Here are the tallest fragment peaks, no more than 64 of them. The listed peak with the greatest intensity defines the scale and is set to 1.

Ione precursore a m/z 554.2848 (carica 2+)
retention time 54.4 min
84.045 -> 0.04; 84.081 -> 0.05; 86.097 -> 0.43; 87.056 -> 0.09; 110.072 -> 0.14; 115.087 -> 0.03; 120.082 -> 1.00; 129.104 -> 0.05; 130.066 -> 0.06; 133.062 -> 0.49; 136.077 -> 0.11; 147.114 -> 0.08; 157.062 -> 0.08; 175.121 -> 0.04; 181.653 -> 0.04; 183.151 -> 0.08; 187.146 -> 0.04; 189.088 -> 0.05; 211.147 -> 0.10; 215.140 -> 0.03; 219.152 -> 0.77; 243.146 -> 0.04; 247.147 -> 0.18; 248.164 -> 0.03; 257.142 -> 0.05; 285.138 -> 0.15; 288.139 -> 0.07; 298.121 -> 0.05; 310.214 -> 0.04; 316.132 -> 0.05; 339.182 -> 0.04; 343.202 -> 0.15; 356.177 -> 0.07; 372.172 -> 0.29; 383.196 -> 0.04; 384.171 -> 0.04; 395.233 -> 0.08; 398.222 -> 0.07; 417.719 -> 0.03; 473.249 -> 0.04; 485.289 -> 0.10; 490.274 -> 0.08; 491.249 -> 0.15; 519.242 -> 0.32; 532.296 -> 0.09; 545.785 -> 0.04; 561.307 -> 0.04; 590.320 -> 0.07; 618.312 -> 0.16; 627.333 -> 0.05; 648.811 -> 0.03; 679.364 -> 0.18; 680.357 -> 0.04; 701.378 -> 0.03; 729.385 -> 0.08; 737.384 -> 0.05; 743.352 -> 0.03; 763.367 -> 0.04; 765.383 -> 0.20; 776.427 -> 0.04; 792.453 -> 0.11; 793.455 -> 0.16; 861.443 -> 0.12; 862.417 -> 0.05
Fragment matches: 147.114 y1; 248.164 y2; 395.233 y3; 532.296 y4; 679.364 y5; 792.453 y6; 316.132 b2; 129.104 y1-H2O; 298.121 b2-H2O; 288.139 a2; 545.785 precursor-NH3^2; 398.222 internal IFH; 84.045 imm. E-H2O; 84.081 imm. K-NH3; 86.097 imm. L/I; 110.072 imm. H; 120.082 imm. F
Best candidate: EWIFHFTK
Match confidence: firm
Alternatives: -
Calculated monoisotopic mass: 1106.5549 Da; Precursor error: +0.1 ppm; Matched intensity: 34%; Bonds covered: 6 of 7; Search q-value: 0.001; Measured neutral mass: 1106.555 Da; Residues whose order the peaks leave open: E1-W2

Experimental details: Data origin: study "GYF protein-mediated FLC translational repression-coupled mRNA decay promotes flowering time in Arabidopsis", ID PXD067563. Sampled organism(s): Arabidopsis thaliana. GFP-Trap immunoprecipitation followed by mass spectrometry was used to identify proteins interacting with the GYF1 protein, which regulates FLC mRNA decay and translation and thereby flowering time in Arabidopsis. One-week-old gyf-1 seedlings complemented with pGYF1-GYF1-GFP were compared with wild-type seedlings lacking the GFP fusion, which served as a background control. The sample: material: seedlings; time: 1 week old; genotype: wild type; treatment: GFP-Trap pull-down; extract: GFP-Trap immunoprecipitate, on-bead digest. Proteins were digested with trypsin. Fragmentation was carried out by HCD, with Orbitrap Eclipse as the instrument.